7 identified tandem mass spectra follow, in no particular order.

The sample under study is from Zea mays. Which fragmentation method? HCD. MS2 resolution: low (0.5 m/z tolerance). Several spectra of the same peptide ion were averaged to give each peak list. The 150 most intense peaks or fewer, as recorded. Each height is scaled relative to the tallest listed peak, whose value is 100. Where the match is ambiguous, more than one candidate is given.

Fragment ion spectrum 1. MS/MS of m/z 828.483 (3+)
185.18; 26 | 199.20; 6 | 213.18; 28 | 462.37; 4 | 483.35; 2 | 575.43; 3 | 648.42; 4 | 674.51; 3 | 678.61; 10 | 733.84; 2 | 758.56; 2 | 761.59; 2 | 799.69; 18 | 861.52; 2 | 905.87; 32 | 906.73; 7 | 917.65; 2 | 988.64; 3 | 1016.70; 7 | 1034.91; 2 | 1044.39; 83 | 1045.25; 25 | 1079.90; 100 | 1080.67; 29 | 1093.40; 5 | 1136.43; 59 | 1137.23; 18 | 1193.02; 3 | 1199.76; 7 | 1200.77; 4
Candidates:
- VLIAGGYLVLERPNAGLVLSTTAR (prob. 0.90)
Marked peaks: 185.18 -> a2; 199.20 -> b4++; 213.18 -> b2; 648.42 -> y6; 674.51 -> b7; 678.61 -> y13++; 799.69 -> y15++; 905.87 -> y17++; 917.65 -> y9; 988.64 -> y10; 1044.39 -> y20++; 1079.90 -> y21++; 1136.43 -> y22++; 1193.02 -> y23++; 1199.76 -> y12; 1200.77 -> y12 13C

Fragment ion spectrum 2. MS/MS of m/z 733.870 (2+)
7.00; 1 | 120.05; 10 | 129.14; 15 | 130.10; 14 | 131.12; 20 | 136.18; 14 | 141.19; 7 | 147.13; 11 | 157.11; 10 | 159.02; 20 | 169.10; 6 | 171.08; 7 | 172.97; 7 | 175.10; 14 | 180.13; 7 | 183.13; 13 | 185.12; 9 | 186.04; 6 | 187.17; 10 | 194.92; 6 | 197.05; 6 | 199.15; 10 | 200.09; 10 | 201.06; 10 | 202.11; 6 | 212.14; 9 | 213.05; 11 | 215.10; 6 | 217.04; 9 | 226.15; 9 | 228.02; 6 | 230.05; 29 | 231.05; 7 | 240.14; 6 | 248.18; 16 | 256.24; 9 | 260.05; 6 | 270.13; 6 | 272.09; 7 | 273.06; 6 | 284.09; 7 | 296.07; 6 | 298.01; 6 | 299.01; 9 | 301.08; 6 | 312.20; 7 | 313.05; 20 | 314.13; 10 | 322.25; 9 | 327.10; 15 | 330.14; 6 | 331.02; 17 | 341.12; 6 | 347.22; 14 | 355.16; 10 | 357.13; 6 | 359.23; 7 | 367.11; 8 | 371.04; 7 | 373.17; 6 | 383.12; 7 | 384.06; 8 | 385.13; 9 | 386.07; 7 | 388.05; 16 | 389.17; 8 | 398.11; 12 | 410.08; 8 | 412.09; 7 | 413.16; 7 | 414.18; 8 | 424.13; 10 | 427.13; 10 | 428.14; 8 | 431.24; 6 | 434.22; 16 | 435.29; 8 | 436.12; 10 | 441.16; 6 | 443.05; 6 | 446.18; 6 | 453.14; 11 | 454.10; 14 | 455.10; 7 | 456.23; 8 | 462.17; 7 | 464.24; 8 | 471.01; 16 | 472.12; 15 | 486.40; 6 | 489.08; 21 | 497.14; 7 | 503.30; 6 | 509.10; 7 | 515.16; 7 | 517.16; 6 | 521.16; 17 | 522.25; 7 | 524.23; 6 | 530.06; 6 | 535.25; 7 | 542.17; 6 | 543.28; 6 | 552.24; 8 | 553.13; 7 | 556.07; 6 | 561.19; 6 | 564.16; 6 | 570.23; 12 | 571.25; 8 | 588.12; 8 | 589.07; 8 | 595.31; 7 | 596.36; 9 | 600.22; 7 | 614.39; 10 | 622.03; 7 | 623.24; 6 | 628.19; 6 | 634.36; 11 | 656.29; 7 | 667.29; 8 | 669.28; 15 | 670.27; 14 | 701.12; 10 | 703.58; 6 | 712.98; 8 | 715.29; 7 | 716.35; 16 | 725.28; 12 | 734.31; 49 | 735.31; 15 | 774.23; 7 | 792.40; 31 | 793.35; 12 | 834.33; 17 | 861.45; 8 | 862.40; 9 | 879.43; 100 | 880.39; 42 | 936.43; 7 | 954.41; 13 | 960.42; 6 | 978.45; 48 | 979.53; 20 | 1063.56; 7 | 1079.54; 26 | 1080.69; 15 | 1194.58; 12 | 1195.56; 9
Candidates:
- SANDTVSGTLSSVTK (prob. 0.99)
Marked peaks: 131.12 -> a2; 147.13 -> y1; 159.02 -> b2; 248.18 -> y2; 330.14 -> y3-NH3; 347.22 -> y3; 371.04 -> b4-NH3; 388.05 -> b4; 434.22 -> y4; 489.08 -> b5; 503.30 -> y5-H2O; 521.16 -> y5; 522.25 -> y5 13C; 570.23 -> b6-H2O; 588.12 -> b6; 634.36 -> y6; 715.29 -> b8-NH3; 792.40 -> y8; 793.35 -> y8 13C; 861.45 -> y9-H2O; 862.40 -> y9-NH3; 879.43 -> y9; 880.39 -> y9 13C; 960.42 -> y10-H2O; 978.45 -> y10; 979.53 -> y10 13C; 1079.54 -> y11; 1080.69 -> y11 13C; 1194.58 -> y12; 1195.56 -> y12 13C

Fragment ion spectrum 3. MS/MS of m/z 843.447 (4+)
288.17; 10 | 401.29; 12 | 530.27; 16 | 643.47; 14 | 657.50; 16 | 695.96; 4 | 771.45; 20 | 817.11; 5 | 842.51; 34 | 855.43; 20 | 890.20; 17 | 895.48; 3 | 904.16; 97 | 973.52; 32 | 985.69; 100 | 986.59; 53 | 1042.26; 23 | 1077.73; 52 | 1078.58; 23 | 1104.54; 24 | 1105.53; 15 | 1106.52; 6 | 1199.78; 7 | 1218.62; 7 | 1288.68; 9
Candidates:
- STRPEGDLGPLHAFTAGVYIALMMAQIEILR (prob. 0.90)
Marked peaks: 288.17 -> y2; 401.29 -> y3; 530.27 -> y4; 643.47 -> y5; 657.50 -> b19+++ or b13-H2O++; 771.45 -> y6; 817.11 -> b16-H2O++; 904.16 -> b18++; 973.52 -> y8; 985.69 -> b19++; 1042.26 -> b20++; 1077.73 -> b21++; 1104.54 -> y9; 1288.68 -> y11

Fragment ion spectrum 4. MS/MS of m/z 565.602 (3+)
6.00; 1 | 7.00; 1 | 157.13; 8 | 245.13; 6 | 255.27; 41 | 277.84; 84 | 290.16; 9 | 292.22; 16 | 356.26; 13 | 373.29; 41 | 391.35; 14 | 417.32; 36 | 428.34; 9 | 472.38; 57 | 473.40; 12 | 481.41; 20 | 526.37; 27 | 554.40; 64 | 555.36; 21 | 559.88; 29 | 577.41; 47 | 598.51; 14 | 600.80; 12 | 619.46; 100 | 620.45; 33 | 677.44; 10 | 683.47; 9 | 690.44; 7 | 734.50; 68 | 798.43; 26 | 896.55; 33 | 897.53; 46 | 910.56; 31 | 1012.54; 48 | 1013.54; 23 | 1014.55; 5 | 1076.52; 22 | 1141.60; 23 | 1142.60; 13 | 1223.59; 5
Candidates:
- RYPHEDYDFVTPR (prob. 0.99)
Marked peaks: 157.13 -> y1-H2O; 255.27 -> y2-NH3; 277.84 -> b4++; 292.22 -> a2; 356.26 -> y3-NH3; 373.29 -> y3; 417.32 -> b3; 472.38 -> y4; 473.40 -> y4 13C; 481.41 -> b7++; 526.37 -> a4; 554.40 -> b4; 555.36 -> b4 13C; 559.88 -> parent-H2O+++; 619.46 -> y5; 620.45 -> y5 13C; 683.47 -> b5; 734.50 -> y6; 798.43 -> b6; 897.53 -> y7; 1012.54 -> y8; 1013.54 -> y8 13C; 1076.52 -> b8; 1141.60 -> y9; 1142.60 -> y9 13C; 1223.59 -> b9

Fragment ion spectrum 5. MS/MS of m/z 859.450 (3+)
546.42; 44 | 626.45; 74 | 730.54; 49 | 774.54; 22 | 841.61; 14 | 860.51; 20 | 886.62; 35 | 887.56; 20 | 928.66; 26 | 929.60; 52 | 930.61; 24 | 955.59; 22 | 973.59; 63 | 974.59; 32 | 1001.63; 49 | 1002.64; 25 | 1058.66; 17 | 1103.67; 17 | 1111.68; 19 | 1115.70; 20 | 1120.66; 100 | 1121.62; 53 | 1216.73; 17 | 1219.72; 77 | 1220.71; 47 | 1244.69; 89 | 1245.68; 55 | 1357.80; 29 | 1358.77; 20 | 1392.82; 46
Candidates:
- RQELVFLDNEIVFNEAIIEER (prob. 0.99)
Marked peaks: 546.42 -> y4; 626.45 -> b5; 730.54 -> y6; 841.61 -> y7-H2O; 886.62 -> b7; 887.56 -> b7 13C; 955.59 -> y8-H2O; 973.59 -> y8; 974.59 -> y8 13C; 1001.63 -> b8; 1002.64 -> b8 13C; 1103.67 -> y9-NH3; 1115.70 -> b9; 1120.66 -> y9; 1121.62 -> y9 13C; 1216.73 -> a10; 1219.72 -> y10; 1220.71 -> y10 13C; 1244.69 -> b10; 1245.68 -> b10 13C; 1357.80 -> b11; 1358.77 -> b11 13C

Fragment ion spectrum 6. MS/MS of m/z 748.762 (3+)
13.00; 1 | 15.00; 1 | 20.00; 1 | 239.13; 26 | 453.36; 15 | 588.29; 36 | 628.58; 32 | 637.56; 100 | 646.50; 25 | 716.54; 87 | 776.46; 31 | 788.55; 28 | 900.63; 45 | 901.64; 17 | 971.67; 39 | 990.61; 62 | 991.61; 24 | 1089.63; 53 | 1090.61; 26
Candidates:
- THAPAGATSPVVLAALAAGAISIGK (prob. 0.90)
Marked peaks: 239.13 -> b2; 588.29 -> y6; 637.56 -> b14++; 716.54 -> y8; 776.46 -> b9-H2O; 900.63 -> y10; 901.64 -> y10 13C; 971.67 -> y11; 990.61 -> b11; 991.61 -> b11 13C; 1089.63 -> b12; 1090.61 -> b12 13C

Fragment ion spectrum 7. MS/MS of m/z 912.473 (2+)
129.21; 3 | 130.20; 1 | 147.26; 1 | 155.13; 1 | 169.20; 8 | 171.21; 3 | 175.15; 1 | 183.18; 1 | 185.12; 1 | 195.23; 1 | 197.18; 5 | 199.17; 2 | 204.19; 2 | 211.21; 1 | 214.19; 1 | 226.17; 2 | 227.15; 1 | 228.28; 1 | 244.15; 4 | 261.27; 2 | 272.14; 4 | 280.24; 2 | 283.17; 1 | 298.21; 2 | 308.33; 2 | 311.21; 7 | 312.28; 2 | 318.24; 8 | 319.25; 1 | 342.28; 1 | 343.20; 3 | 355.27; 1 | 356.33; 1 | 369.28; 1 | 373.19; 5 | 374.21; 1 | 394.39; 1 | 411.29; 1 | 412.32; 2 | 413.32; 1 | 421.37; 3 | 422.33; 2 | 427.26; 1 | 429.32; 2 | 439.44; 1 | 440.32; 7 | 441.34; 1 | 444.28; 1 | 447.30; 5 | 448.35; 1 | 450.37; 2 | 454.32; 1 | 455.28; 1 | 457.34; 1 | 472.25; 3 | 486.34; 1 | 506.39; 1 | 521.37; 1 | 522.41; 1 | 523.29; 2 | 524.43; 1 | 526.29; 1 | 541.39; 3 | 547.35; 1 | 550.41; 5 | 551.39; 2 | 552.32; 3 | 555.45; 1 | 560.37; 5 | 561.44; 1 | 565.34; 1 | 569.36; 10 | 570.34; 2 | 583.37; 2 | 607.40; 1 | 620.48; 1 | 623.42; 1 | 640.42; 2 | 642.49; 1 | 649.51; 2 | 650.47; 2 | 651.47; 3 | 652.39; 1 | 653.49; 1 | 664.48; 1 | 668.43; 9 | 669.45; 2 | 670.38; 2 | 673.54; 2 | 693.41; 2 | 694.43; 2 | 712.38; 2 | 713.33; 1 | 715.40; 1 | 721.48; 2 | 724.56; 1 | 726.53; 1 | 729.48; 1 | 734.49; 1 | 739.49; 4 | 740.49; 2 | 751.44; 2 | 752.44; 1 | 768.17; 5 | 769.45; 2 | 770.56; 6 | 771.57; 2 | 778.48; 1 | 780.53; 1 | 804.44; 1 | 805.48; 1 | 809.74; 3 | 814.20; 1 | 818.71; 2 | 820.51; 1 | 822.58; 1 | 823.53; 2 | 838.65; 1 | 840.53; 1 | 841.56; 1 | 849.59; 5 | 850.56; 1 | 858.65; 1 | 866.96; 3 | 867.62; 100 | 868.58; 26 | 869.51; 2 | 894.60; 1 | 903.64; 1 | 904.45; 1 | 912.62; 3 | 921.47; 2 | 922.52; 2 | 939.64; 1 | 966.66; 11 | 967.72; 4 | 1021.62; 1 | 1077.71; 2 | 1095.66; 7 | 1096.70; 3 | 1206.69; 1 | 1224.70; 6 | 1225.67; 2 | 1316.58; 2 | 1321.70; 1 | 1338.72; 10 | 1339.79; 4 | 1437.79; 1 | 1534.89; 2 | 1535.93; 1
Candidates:
- STTPVNEEVPPLLEGGGK (prob. 0.99)
Marked peaks: 129.21 -> y1-H2O; 171.21 -> b2-H2O; 244.15 -> y3-NH3; 272.14 -> b3-H2O; 318.24 -> y4; 447.30 -> y5; 448.35 -> y5 13C; 560.37 -> y6; 561.44 -> y6 13C; 712.38 -> b7-NH3; 713.33 -> b7-NH3 13C; 768.17 -> y15++; 770.56 -> y8; 771.57 -> y8 13C; 849.59 -> y9-H2O; 867.62 -> y9; 868.58 -> y9 13C; 966.66 -> y10; 967.72 -> y10 13C; 1077.71 -> y11-H2O; 1095.66 -> y11; 1096.70 -> y11 13C; 1224.70 -> y12; 1225.67 -> y12 13C; 1338.72 -> y13; 1339.79 -> y13 13C; 1534.89 -> y15; 1535.93 -> y15 13C